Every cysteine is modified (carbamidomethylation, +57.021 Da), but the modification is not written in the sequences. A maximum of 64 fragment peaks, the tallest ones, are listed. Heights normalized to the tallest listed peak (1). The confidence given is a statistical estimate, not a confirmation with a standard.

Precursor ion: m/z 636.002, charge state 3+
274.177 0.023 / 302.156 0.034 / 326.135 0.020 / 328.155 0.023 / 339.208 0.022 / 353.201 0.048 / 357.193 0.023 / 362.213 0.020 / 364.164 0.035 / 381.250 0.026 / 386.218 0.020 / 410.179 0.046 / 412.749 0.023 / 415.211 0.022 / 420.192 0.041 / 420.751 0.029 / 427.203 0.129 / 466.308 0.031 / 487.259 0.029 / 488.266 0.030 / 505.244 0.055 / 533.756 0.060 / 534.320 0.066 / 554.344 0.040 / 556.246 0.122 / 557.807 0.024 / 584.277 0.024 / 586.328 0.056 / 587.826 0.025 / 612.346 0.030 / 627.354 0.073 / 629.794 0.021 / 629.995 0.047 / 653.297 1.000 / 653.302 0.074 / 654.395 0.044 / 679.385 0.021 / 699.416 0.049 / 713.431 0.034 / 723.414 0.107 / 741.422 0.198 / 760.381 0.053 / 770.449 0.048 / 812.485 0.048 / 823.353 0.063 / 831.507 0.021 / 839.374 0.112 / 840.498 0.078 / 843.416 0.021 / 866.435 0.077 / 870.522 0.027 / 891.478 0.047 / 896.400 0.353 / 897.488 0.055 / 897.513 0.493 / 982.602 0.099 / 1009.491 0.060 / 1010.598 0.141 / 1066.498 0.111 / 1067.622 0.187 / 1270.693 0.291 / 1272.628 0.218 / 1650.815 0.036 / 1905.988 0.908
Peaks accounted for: 427.203: y3 +HDR; 556.246: y4 +E; 653.302: y5 +P; 839.374: y6 +W; 420.192: y6++; 896.400: y7 +G; 1009.491: y8 +I; 505.244: y8++; 1066.498: y9 +G; 533.756: y9++; 1650.815: y15; 466.308: b4; 654.395: b6 +ST; 741.422: b7 +S; 840.498: b8 +V; 420.751: b8++; 897.513: b9 +G; 1010.598: b10 +I; 1067.622: b11 +G; 534.320: b11++; 627.354: b12++ +W; 866.435: b16++; 410.179: y3-NH3; 723.414: b7-H2O; 362.213: b7-H2O++; 713.431: a7; 982.602: a10; 629.995: precursor-H2O+++; 1905.988: precursor; 357.193: IGW internal; 364.164: PEH internal
Putative peptide: VRPLSTSVGIGWPEHDR (prob. 0.99)
Modified residues: none
Chemical formula: C84H132N26O25
Matched intensity: 61%
Bond coverage: 12 of 16
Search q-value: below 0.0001
From protein: Exodeoxyribonuclease III Xth (Amuc_0958, B2UQQ5)
Neutral mass: 1904.984 Da
Order not shown by the fragments: V1-R2, P3-L4, S5-T6, H15-D16

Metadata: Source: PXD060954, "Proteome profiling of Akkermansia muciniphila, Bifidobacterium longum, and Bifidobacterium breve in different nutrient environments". Species of origin: Akkermansia muciniphila ATCC BAA-835. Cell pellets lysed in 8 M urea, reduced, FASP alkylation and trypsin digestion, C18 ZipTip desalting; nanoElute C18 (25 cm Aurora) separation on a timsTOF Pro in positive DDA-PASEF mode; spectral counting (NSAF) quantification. Conditions of this sample: strain: ATCC BAA-835; treatment: monoculture; medium: BHI base medium; material: cell pellet; time: 24 h. Protease: trypsin. Spectra from timsTOF Pro.